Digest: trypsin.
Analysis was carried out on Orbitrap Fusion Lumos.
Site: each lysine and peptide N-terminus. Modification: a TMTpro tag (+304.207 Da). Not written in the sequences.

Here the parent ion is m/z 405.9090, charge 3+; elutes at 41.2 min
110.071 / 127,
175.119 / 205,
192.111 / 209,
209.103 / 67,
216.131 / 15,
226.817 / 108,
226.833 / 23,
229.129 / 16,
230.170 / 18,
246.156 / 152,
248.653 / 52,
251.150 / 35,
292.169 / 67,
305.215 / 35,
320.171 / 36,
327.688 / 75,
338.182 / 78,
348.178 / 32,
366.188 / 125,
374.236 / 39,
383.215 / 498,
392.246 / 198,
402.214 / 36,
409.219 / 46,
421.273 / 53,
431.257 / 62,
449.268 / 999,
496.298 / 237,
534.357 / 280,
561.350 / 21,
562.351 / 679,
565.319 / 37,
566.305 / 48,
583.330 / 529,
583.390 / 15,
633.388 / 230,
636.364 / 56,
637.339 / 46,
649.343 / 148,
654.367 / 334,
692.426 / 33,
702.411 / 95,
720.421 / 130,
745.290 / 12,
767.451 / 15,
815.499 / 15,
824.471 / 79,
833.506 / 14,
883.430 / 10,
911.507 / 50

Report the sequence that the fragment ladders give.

The uncharged mass of the precursor at m/z 405.9090 (3+) is 1214.705 Da.

y fragments, read from the C-terminus, starting with one water and one proton (19.018):
y1 175.119: +156.101 = R
y2 246.156: +71.037 = A
y3 383.215: +137.059 = H
y4 496.298: +113.083 = L/I
y5 583.330: +87.032 = S
y6 654.367: +71.037 = A
y7 767.451: +113.084 = L/I
y8 824.471: +57.020 = G
From the last y ion to the intact peptide (MH+): 391.24 = S with the terminal +304.21

The b series goes from the N-terminus, and its starting value is a proton (1.007):
b1 392.246: +391.239 = S with the terminal +304.21
b2 449.268: +57.022 = G
b3 562.351: +113.083 = L/I
b4 633.388: +71.037 = A
b5 720.421: +87.033 = S
b6 833.506: +113.085 = L/I
From the final b ion to the whole peptide (MH+ minus water): 364.20 = an open gap

Match = SGLASLHAR, mass (calc.) = 1214.706 Da. The mass differences alone cannot distinguish L from I.

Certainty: very high, 99%
Annotation: 110.07 = Imm-H; 175.12 = y1; 192.11 = y3^2; 209.10 = internal HA; 229.13 = y2-NH3; 246.16 = y2; 248.65 = y4^2; 251.15 = internal LH; 292.17 = y5^2; 305.22 = cleaved tag; 320.17 = internal SLH-H2O; 327.69 = y6^2; 338.18 = internal SLH; 366.19 = y3-NH3; 383.22 = y3; 392.25 = b1; 409.22 = internal ASLH; 421.27 = a2; 431.26 = b2-H2O; 449.27 = b2; 496.30 = y4; 534.36 = a3; 562.35 = b3; 565.32 = y5-H2O; 566.31 = y5-NH3; 583.33 = y5; 633.39 = b4; 637.34 = y6-NH3; 654.37 = y6; 692.43 = a5; 702.41 = b5-H2O; 720.42 = b5; 767.45 = y7; 815.50 = b6-H2O; 824.47 = y8; 833.51 = b6